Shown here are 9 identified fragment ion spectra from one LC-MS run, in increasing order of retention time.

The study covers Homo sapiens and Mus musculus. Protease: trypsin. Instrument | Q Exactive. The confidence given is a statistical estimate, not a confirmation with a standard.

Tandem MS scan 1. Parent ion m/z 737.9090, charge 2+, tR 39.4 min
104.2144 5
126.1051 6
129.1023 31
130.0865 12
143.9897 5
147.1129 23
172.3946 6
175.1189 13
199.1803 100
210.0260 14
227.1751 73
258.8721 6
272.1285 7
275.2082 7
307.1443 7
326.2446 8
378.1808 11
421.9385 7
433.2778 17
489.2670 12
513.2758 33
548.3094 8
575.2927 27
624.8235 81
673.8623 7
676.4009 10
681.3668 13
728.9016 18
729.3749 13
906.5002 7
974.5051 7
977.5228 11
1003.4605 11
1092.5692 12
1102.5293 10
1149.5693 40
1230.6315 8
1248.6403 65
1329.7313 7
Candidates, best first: {"IIVGDATEKDASKK": 0.99}
Mass error: -0.3 ppm
Bond coverage: 11 of 13
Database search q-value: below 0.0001
Organism: Homo sapiens
Neutral mass: 1473.803 Da
Residues whose order the peaks leave open: T7-E8, A11-S12
Annotated peaks:
129.1023 → y1-H2O
130.0865 → y1-NH3
147.1129 → y1
199.1803 → a2
227.1751 → b2
275.2082 → y2
326.2446 → b3
433.2778 → y4
489.2670 → y9 2+
548.3094 → y5
575.2927 → y11 2+
624.8235 → y12 2+
676.4009 → y6
681.3668 → y13 2+
728.9016 → precursor-H2O 2+
906.5002 → y8
977.5228 → y9
1092.5692 → y10
1149.5693 → y11
1230.6315 → y12-H2O
1248.6403 → y12

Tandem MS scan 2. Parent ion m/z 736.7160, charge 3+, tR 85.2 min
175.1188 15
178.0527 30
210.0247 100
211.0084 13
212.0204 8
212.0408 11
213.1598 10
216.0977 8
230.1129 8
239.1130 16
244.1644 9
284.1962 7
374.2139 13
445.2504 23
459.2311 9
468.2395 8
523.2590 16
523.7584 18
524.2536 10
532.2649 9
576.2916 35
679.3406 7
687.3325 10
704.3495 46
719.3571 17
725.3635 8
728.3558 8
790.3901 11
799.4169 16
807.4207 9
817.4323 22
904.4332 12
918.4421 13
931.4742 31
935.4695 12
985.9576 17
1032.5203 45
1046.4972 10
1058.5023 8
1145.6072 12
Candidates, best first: {"QTIAHQQQQLTNLQMAAQR": 0.99}
Mass error: +1.5 ppm
Bond coverage: 11 of 18
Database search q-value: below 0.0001
Neutral mass: 2207.126 Da
Residues whose order the peaks leave open: Q1-T2, I3-Q8, A17-Q18
Annotated peaks:
175.1188 → y1
216.0977 → internal-TN
230.1129 → b2
374.2139 → y3
445.2504 → y4
459.2311 → b8-H2O 2+
468.2395 → b8 2+
523.2590 → b9-H2O 2+
523.7584 → b9-NH3 2+
532.2649 → b9 2+
576.2916 → y5
704.3495 → y6
790.3901 → b7-NH3
817.4323 → y7
918.4421 → b8-NH3
931.4742 → y8
935.4695 → b8
1032.5203 → y9
1046.4972 → b9-NH3
1145.6072 → y10

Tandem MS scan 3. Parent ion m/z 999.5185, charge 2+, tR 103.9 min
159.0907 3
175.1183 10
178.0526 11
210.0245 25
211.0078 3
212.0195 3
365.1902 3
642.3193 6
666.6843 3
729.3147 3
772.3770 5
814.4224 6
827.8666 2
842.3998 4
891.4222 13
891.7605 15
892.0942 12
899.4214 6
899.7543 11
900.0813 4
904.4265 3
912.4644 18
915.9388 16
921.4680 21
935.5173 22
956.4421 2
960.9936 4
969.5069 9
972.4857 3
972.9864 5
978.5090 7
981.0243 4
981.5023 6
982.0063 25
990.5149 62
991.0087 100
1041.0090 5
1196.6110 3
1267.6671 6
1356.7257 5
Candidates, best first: {"QLERDNAELENLIRER": 0.90}
Mass error: -3.3 ppm
Bond coverage: 4 of 15
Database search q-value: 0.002
Neutral mass: 1997.022 Da
Residues whose order the peaks leave open: Q1-E3, R4-D5, N6-E8, L9-E15
Annotated peaks:
175.1183 → y1
642.3193 → b5
814.4224 → y13 2+
912.4644 → b15 2+
956.4421 → b8
990.5149 → precursor-H2O 2+
991.0087 → precursor-NH3 2+
1356.7257 → y11

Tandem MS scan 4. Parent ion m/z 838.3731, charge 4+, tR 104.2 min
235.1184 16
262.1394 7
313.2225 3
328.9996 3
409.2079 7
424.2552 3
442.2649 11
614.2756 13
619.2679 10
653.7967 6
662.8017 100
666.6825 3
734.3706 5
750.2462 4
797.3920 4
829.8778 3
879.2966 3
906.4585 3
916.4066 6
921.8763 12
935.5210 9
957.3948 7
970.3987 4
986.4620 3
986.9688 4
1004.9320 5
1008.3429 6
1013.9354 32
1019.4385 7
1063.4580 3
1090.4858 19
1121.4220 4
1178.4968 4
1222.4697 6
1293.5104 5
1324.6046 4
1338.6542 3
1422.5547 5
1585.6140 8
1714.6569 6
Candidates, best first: {"LAKEYEATLEEC(+57.02)C(+57.02)AKDDPHAC(+57.02)YSTVFDK": 0.90}
Mass error: +1.7 ppm
Bond coverage: 10 of 27
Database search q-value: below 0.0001
Organism: Bos taurus
Neutral mass: 3349.463 Da
Residues whose order the peaks leave open: L1-K3, Y5-E6, A7-T8, L9-D17, C21-V25, D27-K28
Annotated peaks:
235.1184 → internal-PH
262.1394 → y2
313.2225 → b3
409.2079 → y3
424.2552 → b4-H2O
442.2649 → b4
614.2756 → y10 2+
653.7967 → y11-H2O 2+
662.8017 → y11 2+
734.3706 → b6
906.4585 → b8
970.3987 → y24 3+
1004.9320 → b17-H2O 2+
1013.9354 → b17 2+
1019.4385 → y8
1090.4858 → y9
1324.6046 → y11

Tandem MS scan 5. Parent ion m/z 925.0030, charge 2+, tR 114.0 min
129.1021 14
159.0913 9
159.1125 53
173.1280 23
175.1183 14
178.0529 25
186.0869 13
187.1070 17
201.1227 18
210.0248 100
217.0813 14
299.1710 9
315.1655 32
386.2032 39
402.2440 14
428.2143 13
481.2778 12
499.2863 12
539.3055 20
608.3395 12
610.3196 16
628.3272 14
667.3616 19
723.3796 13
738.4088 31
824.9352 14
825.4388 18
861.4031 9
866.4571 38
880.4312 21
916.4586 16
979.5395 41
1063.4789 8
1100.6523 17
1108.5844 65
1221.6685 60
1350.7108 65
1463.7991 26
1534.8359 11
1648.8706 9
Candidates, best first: {"TVNALEIELQAQHNLR": 0.99}
Mass error: +3.3 ppm
Bond coverage: 12 of 15
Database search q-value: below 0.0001
Neutral mass: 1847.991 Da
Residues whose order the peaks leave open: T1-V2, Q10-A11, N14-L15
Annotated peaks:
173.1280 → a2
175.1183 → y1
186.0869 → internal-NA
201.1227 → b2
299.1710 → internal-NAL
315.1655 → b3
386.2032 → b4
402.2440 → y3
428.2143 → internal-NALE
481.2778 → b5-H2O
499.2863 → b5
539.3055 → y4
610.3196 → b6-H2O
628.3272 → b6
667.3616 → y5
824.9352 → y14 2+
825.4388 → y14 2+ 13C
866.4571 → y7
979.5395 → y8
1108.5844 → y9
1221.6685 → y10
1350.7108 → y11
1463.7991 → y12
1534.8359 → y13
1648.8706 → y14

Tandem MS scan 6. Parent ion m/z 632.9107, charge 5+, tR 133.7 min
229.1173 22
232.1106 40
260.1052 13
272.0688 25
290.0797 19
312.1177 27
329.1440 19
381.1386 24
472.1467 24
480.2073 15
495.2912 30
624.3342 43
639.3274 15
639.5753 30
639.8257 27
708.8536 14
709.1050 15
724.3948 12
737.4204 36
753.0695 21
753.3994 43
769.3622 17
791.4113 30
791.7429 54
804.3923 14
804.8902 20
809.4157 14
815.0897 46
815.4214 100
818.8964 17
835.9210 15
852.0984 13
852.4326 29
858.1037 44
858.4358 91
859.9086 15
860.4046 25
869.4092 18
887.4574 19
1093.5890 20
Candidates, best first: {"EAEC(+57.02)VEADSGRLASELNHVQEVLEGYKK": 0.90}
Mass error: +0.9 ppm
Bond coverage: 8 of 27
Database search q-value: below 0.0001
Neutral mass: 3159.517 Da
Residues whose order the peaks leave open: E1-V5, S9-V19, Q20-V22, G25-K28
Annotated peaks:
312.1177 → b3-H2O
472.1467 → b4-H2O
495.2912 → y4
624.3342 → y5
737.4204 → y6
753.0695 → y20 3+
753.3994 → y20 3+ 13C
791.4113 → y21 3+
791.7429 → y21 3+ 13C
815.0897 → y22 3+
815.4214 → y22 3+ 13C
858.1037 → y23 3+
858.4358 → y23 3+ 13C
1093.5890 → y9

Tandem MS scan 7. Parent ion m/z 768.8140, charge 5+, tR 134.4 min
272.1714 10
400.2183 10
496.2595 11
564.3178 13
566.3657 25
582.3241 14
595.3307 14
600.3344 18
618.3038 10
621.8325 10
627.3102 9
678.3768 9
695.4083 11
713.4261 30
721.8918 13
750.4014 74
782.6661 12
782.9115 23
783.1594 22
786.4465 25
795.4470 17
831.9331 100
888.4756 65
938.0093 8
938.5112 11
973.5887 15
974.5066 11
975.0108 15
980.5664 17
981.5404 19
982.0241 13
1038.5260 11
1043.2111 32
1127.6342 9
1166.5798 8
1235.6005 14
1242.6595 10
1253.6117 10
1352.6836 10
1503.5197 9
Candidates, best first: {"VTAQSIIPGILERDQEQSVIYGSIDFGKTVVSHPR": 0.99}
Mass error: +3.1 ppm
Bond coverage: 15 of 34
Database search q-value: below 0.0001
Neutral mass: 3839.034 Da
Residues whose order the peaks leave open: V1-Q4, S5-I6, P8-S18, F26-K28, T29-V30, S32-H33, P34-R35
Annotated peaks:
272.1714 → y2
400.2183 → b4
496.2595 → y4
564.3178 → y10 2+
582.3241 → b6-H2O
595.3307 → y5
600.3344 → b6
621.8325 → y11 2+
678.3768 → y12 2+
695.4083 → b7-H2O
721.8918 → y13 2+
750.4014 → y14 2+
795.4470 → y7
831.9331 → y15 2+
888.4756 → y16 2+
938.0093 → y17 2+
938.5112 → y17 2+ 13C
974.5066 → b18-H2O 2+
975.0108 → b18-NH3 2+
1043.2111 → y28 3+
1127.6342 → y10
1242.6595 → y11

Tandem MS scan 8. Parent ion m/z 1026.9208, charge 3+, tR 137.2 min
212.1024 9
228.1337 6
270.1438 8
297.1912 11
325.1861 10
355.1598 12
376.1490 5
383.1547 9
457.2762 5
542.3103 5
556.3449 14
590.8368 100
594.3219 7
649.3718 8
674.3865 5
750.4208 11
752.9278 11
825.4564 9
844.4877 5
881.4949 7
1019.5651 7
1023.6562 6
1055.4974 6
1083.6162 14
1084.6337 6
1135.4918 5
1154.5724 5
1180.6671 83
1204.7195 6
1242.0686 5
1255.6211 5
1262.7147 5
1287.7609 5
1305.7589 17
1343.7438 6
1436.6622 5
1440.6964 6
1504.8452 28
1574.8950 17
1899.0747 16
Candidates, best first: {"VGKAVTPPMPLLTPATPGGLPPAAAVAAAAATAK": 0.90}
Mass error: +3.1 ppm
Bond coverage: 9 of 33
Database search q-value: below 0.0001
Neutral mass: 3077.741 Da
Residues whose order the peaks leave open: V1-T6, P7-M9, P10-L12, P14-T16, P17-L20, P22-A24, A25-V26, A27-K34
Annotated peaks:
212.1024 → internal-PGG
228.1337 → internal-GGL
270.1438 → internal-TPA
325.1861 → internal-PGGL
542.3103 → y13 2+
556.3449 → b6
590.8368 → y14 2+
649.3718 → internal-PPMPLL
674.3865 → y8
752.9278 → y18 2+
844.4877 → y10
881.4949 → b9
1083.6162 → y13
1180.6671 → y14
1204.7195 → b12
1305.7589 → b13
1504.8452 → y18
1574.8950 → b16
1899.0747 → b20

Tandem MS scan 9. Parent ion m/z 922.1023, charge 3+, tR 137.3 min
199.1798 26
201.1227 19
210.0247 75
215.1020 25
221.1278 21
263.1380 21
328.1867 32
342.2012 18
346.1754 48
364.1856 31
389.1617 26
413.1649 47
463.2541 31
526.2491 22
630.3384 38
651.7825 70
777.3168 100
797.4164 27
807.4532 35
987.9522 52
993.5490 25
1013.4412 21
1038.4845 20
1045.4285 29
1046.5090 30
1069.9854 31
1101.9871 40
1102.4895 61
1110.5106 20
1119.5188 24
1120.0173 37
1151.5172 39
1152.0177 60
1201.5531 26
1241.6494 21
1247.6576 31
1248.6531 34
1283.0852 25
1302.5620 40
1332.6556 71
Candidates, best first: {"VTYVVLDEADRMFDM(+15.99)GFEPQVMR": 0.90}
Mass error: +5.2 ppm
Bond coverage: 6 of 22
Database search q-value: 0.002
Neutral mass: 2763.285 Da
Residues whose order the peaks leave open: V1-T2, L6-D14, M15-E18, P19-R23
Annotated peaks:
201.1227 → b2
328.1867 → internal-VLD
346.1754 → b3-H2O
364.1856 → b3
463.2541 → b4
630.3384 → y5
1046.5090 → y9-CH4SO
1069.9854 → y18-CH4SO 2+
1101.9871 → y18 2+
1102.4895 → y18 2+ 13C
1110.5106 → y9
1119.5188 → y19-CH4SO 2+
1120.0173 → y19-CH4SO 2+ 13C
1151.5172 → y19 2+
1152.0177 → y19 2+ 13C